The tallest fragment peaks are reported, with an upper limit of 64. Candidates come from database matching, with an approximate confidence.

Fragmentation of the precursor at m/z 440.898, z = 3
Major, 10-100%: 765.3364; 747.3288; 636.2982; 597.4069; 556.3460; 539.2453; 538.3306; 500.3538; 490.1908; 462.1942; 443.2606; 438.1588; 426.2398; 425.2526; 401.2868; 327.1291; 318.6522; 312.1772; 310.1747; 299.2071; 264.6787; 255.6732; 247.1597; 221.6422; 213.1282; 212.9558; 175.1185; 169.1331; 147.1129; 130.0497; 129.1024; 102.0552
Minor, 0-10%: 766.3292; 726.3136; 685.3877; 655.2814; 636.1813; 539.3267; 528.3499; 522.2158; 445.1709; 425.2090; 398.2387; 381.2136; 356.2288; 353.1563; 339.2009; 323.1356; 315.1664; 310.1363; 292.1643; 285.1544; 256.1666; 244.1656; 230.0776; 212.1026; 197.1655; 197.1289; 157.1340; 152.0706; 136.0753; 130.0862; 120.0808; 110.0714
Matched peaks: y1 +K 147.11, y2 +Y 310.17, y4 +ND 539.25, y5 +P 636.30, y5(2+) 318.65, y6 +E 765.34, b3 +KLN 356.23, b4 +S 443.26, b5 +I 556.35, b6 +E 685.39, y1-H2O 129.10, y1-NH3 130.09, y2-H2O 292.16, y4-NH3 522.22, y5-NH3(2+) 310.14, y6-H2O 747.33, b3-NH3 339.20, b4-H2O 425.25, b4-H2O(2+) 213.13, b5-H2O 538.33, a5 528.35, internal PN 212.10, internal ND 230.08, internal LNS 315.17, internal PND 327.13, internal PNDY 490.19, imm(E) 102.06, imm(Y) 136.08
Proposed peptide: KLNSIEPNDYK
Probability correct: 99%
Calculated monoisotopic mass: 1319.6721 Da
Intensity explained: 58%
Backbone bonds with an ion: 7 of 10
Source protein: Gamma-glutamylcyclotransferase (GGCT, Q32LE4)
Protein positions: 159-169
Neutral mass: 1319.672 Da

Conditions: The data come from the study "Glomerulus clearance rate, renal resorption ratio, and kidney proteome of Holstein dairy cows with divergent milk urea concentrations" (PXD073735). Species of origin: Bos taurus. Recorded for this sample: strain: German Holstein; material: kidney cortex and medulla; medium: total mixed ration, 15% crude protein. The digest was prepared with trypsin. Mass spectrometer: Q Exactive HF.